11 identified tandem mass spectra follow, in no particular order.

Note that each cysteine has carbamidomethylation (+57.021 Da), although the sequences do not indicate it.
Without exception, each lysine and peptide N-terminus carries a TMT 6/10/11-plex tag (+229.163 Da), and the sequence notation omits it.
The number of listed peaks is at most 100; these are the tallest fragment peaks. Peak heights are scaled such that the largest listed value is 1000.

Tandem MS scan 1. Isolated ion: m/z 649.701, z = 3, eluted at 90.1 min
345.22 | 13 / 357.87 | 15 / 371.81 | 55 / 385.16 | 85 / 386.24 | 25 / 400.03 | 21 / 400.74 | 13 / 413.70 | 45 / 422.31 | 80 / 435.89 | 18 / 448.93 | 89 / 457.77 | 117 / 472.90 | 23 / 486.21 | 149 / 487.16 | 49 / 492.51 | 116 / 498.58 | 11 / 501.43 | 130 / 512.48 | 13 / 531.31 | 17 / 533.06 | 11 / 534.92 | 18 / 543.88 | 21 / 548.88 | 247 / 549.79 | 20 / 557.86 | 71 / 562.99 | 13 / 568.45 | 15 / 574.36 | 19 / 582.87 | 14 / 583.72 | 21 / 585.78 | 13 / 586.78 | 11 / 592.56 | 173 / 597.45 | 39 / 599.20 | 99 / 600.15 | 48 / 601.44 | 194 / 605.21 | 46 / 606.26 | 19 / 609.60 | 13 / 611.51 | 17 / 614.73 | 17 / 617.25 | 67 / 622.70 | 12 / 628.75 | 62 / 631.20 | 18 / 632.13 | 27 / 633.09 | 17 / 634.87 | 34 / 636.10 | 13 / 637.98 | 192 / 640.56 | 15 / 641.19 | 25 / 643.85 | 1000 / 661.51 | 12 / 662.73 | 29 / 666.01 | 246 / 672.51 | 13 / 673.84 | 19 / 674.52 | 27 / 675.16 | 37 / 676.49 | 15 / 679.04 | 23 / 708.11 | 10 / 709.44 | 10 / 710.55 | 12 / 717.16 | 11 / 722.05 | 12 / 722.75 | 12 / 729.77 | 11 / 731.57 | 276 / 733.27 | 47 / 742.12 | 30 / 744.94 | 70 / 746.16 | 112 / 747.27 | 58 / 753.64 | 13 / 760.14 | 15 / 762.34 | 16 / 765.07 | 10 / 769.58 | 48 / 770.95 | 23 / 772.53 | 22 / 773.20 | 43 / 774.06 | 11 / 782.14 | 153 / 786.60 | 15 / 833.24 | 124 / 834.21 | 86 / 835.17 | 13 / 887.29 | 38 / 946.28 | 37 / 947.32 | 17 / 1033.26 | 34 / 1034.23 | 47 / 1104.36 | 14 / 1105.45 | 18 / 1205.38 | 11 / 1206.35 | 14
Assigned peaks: 385.16 [y3], 386.24 [y3 iso1], 422.31 [b5++], 457.77 [b6++], 486.21 [y4], 487.16 [y4 iso1], 501.43 [b7++], 548.88 [b8-H2O++], 557.86 [b8++], 599.20 [y5], 600.15 [y5 iso1], 601.44 [b9++], 605.21 [b3], 606.26 [b3 iso1], 643.85 [precursor-H2O+++], 666.01 [b10-H2O++], 731.57 [b11++], 746.16 [y6], 747.27 [y6 iso1], 782.14 [b12++], 833.24 [y7], 834.21 [y7 iso1]
Candidate sequences:
1) DFIHTASLSFLTPLR [99%]
Elemental formula: C88[13C]4H144N21[15N]O24; Protein: Endophilin-B2 (Sh3glb2, Q8R3V5)

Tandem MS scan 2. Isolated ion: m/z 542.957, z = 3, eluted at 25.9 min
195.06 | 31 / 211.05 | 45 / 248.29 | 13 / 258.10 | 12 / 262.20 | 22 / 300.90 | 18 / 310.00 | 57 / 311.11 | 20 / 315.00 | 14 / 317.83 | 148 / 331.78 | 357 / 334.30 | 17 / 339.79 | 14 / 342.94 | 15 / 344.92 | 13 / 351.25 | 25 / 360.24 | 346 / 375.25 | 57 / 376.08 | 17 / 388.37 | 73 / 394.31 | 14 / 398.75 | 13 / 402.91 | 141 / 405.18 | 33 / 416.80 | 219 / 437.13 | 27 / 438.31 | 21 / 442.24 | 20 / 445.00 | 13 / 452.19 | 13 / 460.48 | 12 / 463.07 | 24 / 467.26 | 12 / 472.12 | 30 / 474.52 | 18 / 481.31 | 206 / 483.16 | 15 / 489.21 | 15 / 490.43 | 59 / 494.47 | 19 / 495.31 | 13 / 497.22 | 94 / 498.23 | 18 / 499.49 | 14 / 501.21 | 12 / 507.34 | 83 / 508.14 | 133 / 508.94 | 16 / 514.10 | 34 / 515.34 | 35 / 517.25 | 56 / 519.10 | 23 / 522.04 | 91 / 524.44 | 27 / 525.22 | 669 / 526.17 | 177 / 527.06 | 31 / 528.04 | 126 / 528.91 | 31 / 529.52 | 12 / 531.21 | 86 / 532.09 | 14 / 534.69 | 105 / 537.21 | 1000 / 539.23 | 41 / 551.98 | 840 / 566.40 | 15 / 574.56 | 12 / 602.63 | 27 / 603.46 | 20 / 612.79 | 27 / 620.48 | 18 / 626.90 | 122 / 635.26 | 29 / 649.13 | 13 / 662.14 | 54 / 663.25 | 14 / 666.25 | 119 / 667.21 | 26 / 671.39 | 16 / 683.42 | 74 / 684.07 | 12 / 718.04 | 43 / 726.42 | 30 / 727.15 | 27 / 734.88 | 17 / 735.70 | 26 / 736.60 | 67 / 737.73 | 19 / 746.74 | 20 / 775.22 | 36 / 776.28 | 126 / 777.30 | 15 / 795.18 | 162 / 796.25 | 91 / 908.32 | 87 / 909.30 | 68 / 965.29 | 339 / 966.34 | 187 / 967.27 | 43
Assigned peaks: 262.20 [y2], 331.78 [b4++], 360.24 [b5++ or a2], 375.25 [y3], 376.08 [y3 iso1], 416.80 [b6++], 481.31 [b7++], 497.22 [a3], 525.22 [b3], 526.17 [b3 iso1], 537.21 [precursor-H2O+++], 551.98 [y9++], 626.90 [b9++], 662.14 [b4], 663.25 [b4 iso1], 666.25 [y5], 667.21 [y5 iso1], 683.42 [b10++], 795.18 [y6], 796.25 [y6 iso1], 908.32 [y7], 965.29 [y8], 966.34 [y8 iso1]
Candidate sequences:
1) ASHHGLEQYLSR [99%]
Elemental formula: C68[13C]4H112N21[15N]O21; Protein: Guided entry of tail-anchored proteins factor CAMLG (Camlg, P49070)

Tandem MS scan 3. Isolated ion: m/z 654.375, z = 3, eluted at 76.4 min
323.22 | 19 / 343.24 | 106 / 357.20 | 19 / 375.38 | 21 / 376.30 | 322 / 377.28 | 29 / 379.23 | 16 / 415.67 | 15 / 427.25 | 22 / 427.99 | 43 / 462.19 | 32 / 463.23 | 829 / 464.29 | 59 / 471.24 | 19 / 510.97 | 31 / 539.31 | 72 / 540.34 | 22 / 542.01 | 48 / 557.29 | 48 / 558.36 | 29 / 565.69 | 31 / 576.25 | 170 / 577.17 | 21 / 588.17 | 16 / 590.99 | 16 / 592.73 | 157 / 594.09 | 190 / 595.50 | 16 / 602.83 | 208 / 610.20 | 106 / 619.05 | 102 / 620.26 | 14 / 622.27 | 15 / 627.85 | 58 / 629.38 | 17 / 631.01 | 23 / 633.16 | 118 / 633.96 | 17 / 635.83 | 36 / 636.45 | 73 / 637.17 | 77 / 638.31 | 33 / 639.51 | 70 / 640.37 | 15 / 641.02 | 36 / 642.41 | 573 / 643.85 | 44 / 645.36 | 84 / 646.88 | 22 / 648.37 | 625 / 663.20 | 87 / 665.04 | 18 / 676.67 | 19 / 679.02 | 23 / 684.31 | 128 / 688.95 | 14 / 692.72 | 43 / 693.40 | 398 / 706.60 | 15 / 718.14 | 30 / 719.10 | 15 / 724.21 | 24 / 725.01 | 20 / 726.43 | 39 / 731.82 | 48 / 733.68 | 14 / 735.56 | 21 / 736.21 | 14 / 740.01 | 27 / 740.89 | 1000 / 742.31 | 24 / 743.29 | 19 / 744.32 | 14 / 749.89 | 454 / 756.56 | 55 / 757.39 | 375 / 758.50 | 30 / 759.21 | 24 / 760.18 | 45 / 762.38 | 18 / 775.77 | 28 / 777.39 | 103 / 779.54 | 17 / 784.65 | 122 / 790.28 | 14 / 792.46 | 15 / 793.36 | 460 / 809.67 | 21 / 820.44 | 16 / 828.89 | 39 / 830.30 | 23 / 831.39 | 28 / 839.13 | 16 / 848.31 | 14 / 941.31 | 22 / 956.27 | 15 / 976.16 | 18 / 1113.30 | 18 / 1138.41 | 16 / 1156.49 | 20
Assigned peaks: 343.24 [b1], 376.30 [y1], 377.28 [y1 iso1], 463.23 [y2], 464.29 [y2 iso1], 539.31 [b3], 540.34 [b3 iso1], 557.29 [b9++], 576.25 [y3], 577.17 [y3 iso1], 592.73 [b10++], 594.09 [y10-H2O++ or y10-NH3++], 602.83 [y10++], 610.20 [b4], 645.36 [y4-H2O], 648.37 [precursor-H2O+++], 663.20 [y4], 684.31 [b12-H2O++], 693.40 [b12++], 740.89 [b13-H2O++], 749.89 [b13++], 757.39 [b5], 758.50 [b5 iso1], 777.39 [y5], 784.65 [b14-H2O++], 793.36 [b14++], 831.39 [y6-NH3]
Candidate sequences:
1) IPVAFPSGDANSLSK [99%]
Elemental formula: C83[13C]8H147N19[15N]2O26; Protein: DmX-like protein 2 (Dmxl2, Q8BPN8)

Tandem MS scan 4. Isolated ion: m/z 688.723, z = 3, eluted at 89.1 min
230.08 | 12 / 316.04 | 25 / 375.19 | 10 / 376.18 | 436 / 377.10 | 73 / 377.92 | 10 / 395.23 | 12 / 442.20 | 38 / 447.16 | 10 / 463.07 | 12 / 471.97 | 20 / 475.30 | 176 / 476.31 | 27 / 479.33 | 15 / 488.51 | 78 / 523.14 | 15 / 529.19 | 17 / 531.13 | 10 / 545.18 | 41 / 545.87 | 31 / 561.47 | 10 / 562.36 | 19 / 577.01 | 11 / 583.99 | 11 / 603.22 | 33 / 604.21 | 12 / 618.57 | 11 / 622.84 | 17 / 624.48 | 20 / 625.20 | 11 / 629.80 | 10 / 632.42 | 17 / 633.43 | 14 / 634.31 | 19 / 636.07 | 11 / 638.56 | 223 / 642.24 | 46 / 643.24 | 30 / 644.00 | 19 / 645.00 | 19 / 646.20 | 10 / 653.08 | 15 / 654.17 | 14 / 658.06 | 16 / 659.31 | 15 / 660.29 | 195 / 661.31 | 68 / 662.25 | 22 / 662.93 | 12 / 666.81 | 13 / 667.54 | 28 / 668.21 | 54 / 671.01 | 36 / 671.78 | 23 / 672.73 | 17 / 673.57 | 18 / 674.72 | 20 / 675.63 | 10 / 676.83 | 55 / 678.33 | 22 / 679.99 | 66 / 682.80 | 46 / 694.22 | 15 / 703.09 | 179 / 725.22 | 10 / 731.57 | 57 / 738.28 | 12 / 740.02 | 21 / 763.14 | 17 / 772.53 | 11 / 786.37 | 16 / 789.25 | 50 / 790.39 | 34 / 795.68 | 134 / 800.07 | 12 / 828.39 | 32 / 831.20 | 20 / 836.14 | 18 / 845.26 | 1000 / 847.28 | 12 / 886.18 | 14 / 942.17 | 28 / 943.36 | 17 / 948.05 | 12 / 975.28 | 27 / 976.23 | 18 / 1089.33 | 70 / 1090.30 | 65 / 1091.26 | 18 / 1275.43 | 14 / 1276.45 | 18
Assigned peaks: 376.18 [y1], 377.10 [y1 iso1], 442.20 [b2], 475.30 [y2], 476.31 [y2 iso1], 545.18 [b9++], 603.22 [y3], 604.21 [y3 iso1], 638.56 [b10++], 660.29 [y4], 661.31 [y4 iso1], 682.80 [precursor-H2O+++], 703.09 [b11++ or y11-H2O++], 789.25 [y5], 795.68 [b13++], 828.39 [b6], 845.26 [b14++], 975.28 [y6], 976.23 [y6 iso1], 1089.33 [b9]
Candidate sequences:
1) VLSIGEGGFWEGQVK [99%]
Elemental formula: C90[13C]8H152N20[15N]2O26; Protein: SH3 and multiple ankyrin repeat domains protein 1 (Shank1, D3YZU1)

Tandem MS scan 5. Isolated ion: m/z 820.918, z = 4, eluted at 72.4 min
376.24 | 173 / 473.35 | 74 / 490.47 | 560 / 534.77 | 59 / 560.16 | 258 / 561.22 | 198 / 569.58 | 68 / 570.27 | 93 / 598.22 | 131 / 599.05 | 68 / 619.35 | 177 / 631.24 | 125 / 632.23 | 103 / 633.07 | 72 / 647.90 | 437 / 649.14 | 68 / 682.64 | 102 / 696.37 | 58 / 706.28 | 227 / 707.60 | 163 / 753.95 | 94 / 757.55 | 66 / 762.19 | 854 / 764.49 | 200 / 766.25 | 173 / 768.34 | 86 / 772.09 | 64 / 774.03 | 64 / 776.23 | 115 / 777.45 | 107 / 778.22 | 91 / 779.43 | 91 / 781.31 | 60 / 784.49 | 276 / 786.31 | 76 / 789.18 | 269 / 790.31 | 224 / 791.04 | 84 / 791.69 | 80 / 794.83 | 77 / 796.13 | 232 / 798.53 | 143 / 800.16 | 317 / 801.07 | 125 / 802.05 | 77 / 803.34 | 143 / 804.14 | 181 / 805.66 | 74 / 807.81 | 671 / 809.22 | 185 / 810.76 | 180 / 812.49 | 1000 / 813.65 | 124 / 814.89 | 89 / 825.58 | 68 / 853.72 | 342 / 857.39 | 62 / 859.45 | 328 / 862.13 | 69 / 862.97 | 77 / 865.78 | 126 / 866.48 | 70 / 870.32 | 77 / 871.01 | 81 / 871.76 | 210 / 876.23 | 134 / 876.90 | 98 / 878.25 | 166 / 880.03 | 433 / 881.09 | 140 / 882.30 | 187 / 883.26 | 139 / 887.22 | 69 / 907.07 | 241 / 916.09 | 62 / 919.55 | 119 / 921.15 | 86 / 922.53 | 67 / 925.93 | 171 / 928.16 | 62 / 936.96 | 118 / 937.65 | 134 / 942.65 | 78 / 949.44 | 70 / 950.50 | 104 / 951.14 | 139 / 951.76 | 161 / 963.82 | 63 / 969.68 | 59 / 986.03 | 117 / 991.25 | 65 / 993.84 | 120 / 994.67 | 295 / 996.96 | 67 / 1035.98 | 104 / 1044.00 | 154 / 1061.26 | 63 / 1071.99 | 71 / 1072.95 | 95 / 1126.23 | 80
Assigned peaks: 376.24 [y1], 490.47 [y2], 619.35 [y3], 647.90 [b12++], 706.28 [y4], 762.19 [b14++], 807.81 [y5], 810.76 [b15++], 880.03 [y15++], 916.09 [b17++], 936.96 [y16++], 951.76 [b18++], 1044.00 [y18++ or b20++]
Candidate sequences:
1) SSPAGFSFGAGVNNPPNAAIDTTATSENK [99%]
Elemental formula: C136[13C]8H224N36[15N]2O49; Protein: Nuclear pore complex protein Nup153 (Nup153, E9Q3G8)

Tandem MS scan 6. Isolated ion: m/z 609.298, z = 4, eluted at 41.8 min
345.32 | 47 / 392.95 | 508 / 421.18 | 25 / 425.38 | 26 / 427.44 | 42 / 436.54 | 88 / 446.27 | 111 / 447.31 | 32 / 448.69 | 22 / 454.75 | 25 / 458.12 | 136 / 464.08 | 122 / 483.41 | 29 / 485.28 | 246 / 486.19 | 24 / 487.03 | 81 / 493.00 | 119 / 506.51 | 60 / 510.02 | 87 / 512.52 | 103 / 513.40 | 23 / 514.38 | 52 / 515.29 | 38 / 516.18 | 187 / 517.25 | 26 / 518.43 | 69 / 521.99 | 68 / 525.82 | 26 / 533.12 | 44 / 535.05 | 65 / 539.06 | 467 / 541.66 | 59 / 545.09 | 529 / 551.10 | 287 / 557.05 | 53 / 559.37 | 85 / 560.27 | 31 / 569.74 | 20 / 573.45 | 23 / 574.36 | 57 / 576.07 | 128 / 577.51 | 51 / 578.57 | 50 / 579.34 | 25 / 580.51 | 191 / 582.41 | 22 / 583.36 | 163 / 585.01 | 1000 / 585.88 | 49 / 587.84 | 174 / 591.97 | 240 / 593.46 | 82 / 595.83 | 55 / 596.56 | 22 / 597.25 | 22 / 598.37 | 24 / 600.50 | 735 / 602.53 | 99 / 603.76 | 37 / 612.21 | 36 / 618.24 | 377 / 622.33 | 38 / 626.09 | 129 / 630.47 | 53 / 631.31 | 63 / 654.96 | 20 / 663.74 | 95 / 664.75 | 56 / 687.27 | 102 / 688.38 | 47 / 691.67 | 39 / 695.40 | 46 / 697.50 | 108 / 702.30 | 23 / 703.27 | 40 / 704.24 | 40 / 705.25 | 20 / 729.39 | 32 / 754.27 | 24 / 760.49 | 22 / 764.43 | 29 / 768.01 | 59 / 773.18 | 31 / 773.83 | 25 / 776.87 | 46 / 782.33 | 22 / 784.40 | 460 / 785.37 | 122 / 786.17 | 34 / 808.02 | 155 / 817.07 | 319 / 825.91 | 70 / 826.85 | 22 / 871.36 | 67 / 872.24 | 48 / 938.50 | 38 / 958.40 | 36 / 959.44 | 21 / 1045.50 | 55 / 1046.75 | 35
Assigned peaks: 392.95 [y8++], 436.54 [y9++], 446.27 [y4], 464.08 [b11+++], 485.28 [b3-H3PO4], 486.19 [b3-H3PO4 iso1], 493.00 [b12+++], 539.06 [b9-H3PO4++], 551.10 [b14+++], 559.37 [y5], 560.27 [y5 iso1], 583.36 [b3 or b15+++], 585.01 [precursor-H3PO4++++], 602.53 [b16+++], 618.24 [y19+++], 626.09 [b17+++], 630.47 [y6], 663.74 [b18+++], 687.27 [y7], 688.38 [y7 iso1], 697.50 [y21+++ or b19+++], 776.87 [b14-H3PO4++], 784.40 [y8], 785.37 [y8 iso1], 817.07 [b14-H2O++]
Candidate sequences:
1) DAS(ph)PGRGSHSQSSSPGALTLGR [95%]
Elemental formula: C93[13C]4H162N32[15N]O38P; Protein: Synapsin-1 (Syn1, O88935)

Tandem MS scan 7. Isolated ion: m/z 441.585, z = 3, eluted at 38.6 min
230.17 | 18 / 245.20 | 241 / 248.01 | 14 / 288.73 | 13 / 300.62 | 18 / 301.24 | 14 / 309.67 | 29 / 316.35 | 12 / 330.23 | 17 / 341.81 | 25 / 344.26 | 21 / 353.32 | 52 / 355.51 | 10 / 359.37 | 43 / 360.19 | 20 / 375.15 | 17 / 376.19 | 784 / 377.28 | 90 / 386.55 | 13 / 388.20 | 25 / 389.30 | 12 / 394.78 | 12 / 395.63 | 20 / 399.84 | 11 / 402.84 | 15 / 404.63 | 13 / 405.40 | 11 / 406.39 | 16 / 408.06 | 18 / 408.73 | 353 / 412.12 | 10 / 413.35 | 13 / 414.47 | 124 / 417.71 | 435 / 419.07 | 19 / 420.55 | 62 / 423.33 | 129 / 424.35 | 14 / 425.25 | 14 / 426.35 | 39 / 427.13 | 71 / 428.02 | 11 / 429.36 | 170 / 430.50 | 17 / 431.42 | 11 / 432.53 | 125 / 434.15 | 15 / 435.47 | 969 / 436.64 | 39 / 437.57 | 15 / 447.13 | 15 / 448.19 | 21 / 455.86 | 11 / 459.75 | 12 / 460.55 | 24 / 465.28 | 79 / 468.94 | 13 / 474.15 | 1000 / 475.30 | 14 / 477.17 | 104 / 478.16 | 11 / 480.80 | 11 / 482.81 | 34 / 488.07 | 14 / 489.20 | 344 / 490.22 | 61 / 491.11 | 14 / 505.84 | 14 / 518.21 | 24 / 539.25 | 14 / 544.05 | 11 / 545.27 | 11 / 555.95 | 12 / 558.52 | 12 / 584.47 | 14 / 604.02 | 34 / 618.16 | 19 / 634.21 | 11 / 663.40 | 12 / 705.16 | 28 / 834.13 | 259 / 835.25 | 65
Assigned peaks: 245.20 [y2++ or b3++], 309.67 [y3++], 353.32 [b5++], 376.19 [y1], 377.28 [y1 iso1], 408.73 [b6-H2O++ or y5-H2O++], 417.71 [y5++ or b6++], 435.47 [precursor-H2O+++], 465.28 [b7-H2O++], 474.15 [b7++], 489.20 [y2 or b3], 604.02 [b4], 705.16 [b5], 834.13 [b6 or y5]
Candidate sequences:
1) AMGDTEIK [99%]
Elemental formula: C51[13C]8H101N11[15N]2O18S; Protein: Coatomer subunit beta' (Copb2, O55029)

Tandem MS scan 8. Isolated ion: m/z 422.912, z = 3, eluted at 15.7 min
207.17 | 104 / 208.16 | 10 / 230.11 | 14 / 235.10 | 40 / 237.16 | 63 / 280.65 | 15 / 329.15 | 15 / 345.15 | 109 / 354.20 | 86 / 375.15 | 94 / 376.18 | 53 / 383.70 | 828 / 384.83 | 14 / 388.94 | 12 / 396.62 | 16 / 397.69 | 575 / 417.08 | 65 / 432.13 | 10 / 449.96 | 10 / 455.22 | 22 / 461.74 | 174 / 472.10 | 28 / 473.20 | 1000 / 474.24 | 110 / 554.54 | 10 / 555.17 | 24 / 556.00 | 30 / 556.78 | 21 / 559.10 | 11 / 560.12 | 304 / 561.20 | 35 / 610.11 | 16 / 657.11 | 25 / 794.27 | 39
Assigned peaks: 237.16 [y2++], 345.15 [b1], 354.20 [y4++], 397.69 [b5++], 417.08 [precursor-H2O+++], 455.22 [y2-H2O], 461.74 [y6++], 473.20 [y2], 474.24 [y2 iso1], 560.12 [b3], 561.20 [b3 iso1], 657.11 [b4], 794.27 [b5]
Candidate sequences:
1) DSQPHPK [99%]
Elemental formula: C50[13C]8H93N13[15N]2O16; Protein: THUMP domain-containing protein 1 (Thumpd1, Q99J36)

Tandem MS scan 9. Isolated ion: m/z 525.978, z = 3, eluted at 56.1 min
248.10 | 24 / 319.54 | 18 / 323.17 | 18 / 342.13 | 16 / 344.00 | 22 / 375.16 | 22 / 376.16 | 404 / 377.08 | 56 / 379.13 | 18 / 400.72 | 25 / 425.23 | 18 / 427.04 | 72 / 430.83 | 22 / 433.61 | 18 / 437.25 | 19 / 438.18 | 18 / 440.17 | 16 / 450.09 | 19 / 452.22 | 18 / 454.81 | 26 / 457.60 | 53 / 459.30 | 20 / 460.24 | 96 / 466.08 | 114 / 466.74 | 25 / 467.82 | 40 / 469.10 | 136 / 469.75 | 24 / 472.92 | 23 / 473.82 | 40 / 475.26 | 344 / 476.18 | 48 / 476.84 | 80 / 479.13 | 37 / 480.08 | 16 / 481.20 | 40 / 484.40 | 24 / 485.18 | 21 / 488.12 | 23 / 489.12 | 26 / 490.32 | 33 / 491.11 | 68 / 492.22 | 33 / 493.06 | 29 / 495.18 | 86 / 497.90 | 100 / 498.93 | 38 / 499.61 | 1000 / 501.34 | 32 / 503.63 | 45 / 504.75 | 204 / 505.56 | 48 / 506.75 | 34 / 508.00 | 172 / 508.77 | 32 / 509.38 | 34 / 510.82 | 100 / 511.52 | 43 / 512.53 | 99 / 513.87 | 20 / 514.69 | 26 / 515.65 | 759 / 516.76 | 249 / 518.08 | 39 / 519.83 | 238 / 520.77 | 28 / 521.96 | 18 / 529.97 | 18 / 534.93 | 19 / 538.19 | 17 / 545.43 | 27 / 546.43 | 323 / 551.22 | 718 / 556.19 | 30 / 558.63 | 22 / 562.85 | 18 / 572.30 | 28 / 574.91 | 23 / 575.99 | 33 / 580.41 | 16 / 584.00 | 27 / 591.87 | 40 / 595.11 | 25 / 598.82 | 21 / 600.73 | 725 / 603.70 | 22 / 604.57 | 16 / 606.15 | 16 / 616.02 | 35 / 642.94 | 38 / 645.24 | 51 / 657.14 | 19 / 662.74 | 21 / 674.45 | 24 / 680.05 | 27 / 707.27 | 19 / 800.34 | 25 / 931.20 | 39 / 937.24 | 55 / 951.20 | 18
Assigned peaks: 376.16 [y1], 377.08 [y1 iso1], 466.08 [b6++], 475.26 [y2], 476.18 [y2 iso1], 515.65 [b7++], 519.83 [precursor-H2O+++], 546.43 [y3], 551.22 [b8++], 600.73 [b9++], 800.34 [b5]
Candidate sequences:
1) AIEEQMVAVK [95%]
Elemental formula: C64[13C]8H124N14[15N]2O20S; Protein: RNA cytidine acetyltransferase (Nat10, Q8K224)

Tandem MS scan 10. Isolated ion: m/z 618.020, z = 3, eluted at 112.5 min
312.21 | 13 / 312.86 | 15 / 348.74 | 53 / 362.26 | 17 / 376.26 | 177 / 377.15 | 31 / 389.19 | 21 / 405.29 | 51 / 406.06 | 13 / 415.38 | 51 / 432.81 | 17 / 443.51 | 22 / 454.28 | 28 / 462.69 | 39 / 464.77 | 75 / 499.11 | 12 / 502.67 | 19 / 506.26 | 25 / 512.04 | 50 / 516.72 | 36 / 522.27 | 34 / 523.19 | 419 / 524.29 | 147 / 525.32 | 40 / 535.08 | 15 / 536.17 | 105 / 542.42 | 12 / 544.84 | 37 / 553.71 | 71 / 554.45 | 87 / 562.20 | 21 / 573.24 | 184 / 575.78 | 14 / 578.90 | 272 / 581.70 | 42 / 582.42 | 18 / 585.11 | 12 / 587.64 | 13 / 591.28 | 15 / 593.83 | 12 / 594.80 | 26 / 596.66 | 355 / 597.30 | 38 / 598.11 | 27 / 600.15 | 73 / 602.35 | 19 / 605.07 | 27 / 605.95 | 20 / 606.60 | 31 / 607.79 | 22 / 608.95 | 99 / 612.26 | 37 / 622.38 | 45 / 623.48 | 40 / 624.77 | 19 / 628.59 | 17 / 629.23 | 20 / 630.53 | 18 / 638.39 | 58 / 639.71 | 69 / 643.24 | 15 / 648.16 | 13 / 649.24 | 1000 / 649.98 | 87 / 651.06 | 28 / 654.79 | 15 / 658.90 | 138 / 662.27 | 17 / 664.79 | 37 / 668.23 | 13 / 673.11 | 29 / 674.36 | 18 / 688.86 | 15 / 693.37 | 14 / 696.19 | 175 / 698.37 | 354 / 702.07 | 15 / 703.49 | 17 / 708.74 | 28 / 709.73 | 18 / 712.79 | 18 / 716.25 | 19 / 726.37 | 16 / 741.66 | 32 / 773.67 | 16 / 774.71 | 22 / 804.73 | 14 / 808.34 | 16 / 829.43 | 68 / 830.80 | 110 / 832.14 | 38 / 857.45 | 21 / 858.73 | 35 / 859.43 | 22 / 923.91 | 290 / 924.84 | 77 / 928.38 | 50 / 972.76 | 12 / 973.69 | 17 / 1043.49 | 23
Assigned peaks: 376.26 [y1], 377.15 [y1 iso1], 462.69 [y5++], 506.26 [b2], 536.17 [y2], 578.90 [b8++], 649.98 [b9-H2O++], 658.90 [b9++], 696.19 [y3], 698.37 [b4-H2O], 829.43 [b5], 928.38 [b6], 1043.49 [b7]
Candidate sequences:
1) YIPLIVDICCK [99%]
Elemental formula: C79[13C]8H144N16[15N]2O21S2; Protein: Rho GTPase-activating protein 21 (Arhgap21, Q6DFV3)

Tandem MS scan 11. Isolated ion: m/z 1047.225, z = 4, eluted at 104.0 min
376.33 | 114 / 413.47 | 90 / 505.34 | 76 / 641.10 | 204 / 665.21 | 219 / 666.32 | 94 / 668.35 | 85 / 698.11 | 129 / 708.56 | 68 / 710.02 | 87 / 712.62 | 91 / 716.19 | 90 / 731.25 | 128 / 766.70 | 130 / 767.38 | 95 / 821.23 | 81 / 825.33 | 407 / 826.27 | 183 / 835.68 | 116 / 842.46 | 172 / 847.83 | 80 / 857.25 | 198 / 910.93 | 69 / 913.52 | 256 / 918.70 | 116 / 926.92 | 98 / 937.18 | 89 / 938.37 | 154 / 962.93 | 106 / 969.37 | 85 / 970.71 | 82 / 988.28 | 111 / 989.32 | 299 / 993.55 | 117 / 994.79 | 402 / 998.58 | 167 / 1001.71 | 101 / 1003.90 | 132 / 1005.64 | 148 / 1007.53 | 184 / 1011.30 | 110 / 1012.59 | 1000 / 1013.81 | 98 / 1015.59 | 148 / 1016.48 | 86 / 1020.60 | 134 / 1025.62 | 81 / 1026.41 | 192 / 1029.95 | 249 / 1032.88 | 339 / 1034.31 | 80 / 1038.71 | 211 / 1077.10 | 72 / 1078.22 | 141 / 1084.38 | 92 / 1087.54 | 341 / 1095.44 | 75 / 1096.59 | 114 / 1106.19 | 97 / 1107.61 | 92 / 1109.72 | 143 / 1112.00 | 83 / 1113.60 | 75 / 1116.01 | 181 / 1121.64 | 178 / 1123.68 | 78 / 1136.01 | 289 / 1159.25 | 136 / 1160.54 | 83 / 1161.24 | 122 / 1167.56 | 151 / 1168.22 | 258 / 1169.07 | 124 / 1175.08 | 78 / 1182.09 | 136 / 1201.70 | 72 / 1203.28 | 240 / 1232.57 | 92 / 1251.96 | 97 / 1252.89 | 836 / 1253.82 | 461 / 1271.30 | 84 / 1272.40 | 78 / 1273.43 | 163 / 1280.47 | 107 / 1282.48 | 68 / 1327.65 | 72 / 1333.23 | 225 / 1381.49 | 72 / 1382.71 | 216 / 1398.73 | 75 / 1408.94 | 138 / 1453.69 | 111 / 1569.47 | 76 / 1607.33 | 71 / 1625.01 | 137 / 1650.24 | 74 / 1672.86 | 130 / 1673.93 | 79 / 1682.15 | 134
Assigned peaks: 376.33 [y1], 505.34 [y2], 665.21 [y3], 666.32 [y3 iso1], 825.33 [y4], 826.27 [y4 iso1], 937.18 [b14++], 938.37 [y5], 994.79 [b15++], 1087.54 [b16++], 1167.56 [b17++], 1203.28 [b18++], 1252.89 [b19++], 1280.47 [y9], 1327.65 [y20++], 1453.69 [b22++], 1625.01 [b26++]
Candidate sequences:
1) IGGDGNSKDDDPNEDWCAVCQNGGDLLCCEK [90%]
Elemental formula: C162[13C]12H272N45[15N]3O63S4; Protein: E3 ubiquitin-protein ligase TRIM33 (Trim33, Q99PP7)

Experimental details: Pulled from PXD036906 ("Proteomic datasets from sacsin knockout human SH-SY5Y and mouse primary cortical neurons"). In terms of species, the sample is from Mus musculus. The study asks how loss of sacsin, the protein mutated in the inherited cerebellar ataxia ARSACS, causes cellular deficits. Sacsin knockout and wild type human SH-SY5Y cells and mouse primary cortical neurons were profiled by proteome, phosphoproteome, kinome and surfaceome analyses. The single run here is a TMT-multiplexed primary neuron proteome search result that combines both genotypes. Cleavage enzyme: trypsin. The spectra were recorded with CID fragmentation. Fragments were measured at unit resolution, so match them within 0.5 m/z.